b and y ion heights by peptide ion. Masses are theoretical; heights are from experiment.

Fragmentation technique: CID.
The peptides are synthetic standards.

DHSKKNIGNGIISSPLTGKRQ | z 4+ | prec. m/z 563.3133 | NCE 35
199.443 1 b5+++
216.140 1 y3++
234.813 2 y6+++
237.458 1 b6+++
244.651 1 y4++
253.093 10 b2
267.164 1 y7+++
294.159 1 b8+++
295.174 4 y5++
296.175 1 y8+++
298.661 1 b5++
303.178 2 y2
325.186 1 y9+++
340.125 1 b3
351.716 1 y6++
355.683 1 b6++
362.880 1 y10+++
400.243 15 y7++
400.575 15 y11+++
412.225 3 b7++
426.570 2 b12+++
431.272 2 y3
440.735 4 b8++
443.759 7 y8++
455.581 1 b13+++
468.220 1 b4
484.592 1 b14+++
487.275 8 y9++
488.294 16 y4
497.757 6 b9++
514.298 1 y15+++
516.943 3 b15+++
526.268 8 b10++
543.817 25 y10++
552.313 3 y16+++
554.637 100 b16+++
582.810 8 b11++
589.342 23 y5
595.011 4 y17+++
596.315 2 b5
600.359 5 y11++
628.870 19 y12++
637.709 9 y18+++
639.352 5 b12++
666.720 27 y19+++
682.868 2 b13++
685.891 12 y13++
702.426 10 y6
710.358 1 b6
712.406 1 y20+++
714.402 15 y14++
726.384 16 b14++
770.944 2 y15++
774.910 1 b15++
799.478 8 y7
823.442 2 b7
827.965 2 y16++
831.452 5 b16++
880.464 1 b8
886.510 1 y8
892.013 2 y17++
910.487 1 b18++
973.543 2 y9
974.534 2 b19++
994.506 1 b9
999.576 1 y19++
1051.528 1 b10
1052.585 1 b20++
1086.627 1 y10
1164.612 1 b11
1199.711 1 y11
1256.732 1 y12
1277.696 1 b12
1427.797 1 y14
1451.760 1 b14

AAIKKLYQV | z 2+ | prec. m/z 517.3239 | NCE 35
246.145 11 y2
256.166 4 b3
313.223 5 b6++
384.261 6 b4
394.755 13 b7++
409.208 9 y3
446.287 32 y7++
458.784 100 b8++
512.355 1 b5
522.292 1 y4
625.440 10 b6
650.387 17 y5
778.482 18 y6
788.503 13 b7
891.566 5 y7
916.561 4 b8
962.603 1 y8

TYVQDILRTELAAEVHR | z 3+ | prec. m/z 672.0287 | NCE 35
206.127 1 y3++
265.118 27 b2
270.648 4 y4++
306.167 7 y5++
312.178 9 y2
341.685 7 y6++
364.187 9 b3
398.227 14 y7++
411.246 19 y3
492.245 8 b4
495.274 9 b8++
513.272 7 y9++
540.289 47 y4
545.798 7 b9++
591.323 48 y10++
607.272 10 b5
610.320 25 b10++
611.326 66 y5
647.865 27 y11++
666.862 1 b11++
682.363 53 y6
702.380 22 b12++
704.407 34 y12++
720.356 7 b6
737.899 16 b13++
761.920 54 y13++
795.447 47 y7
802.420 12 b14++
825.950 100 y14++
833.440 13 b7
851.954 6 b15++
920.484 27 b16++
924.490 7 y8
957.016 8 y16++
989.541 9 b8
1025.537 5 y9
1090.589 4 b9
1181.639 2 y10
1219.632 11 b10
1332.716 3 b11
1403.753 2 b12
1474.790 1 b13
1522.834 1 y13
1702.901 1 b15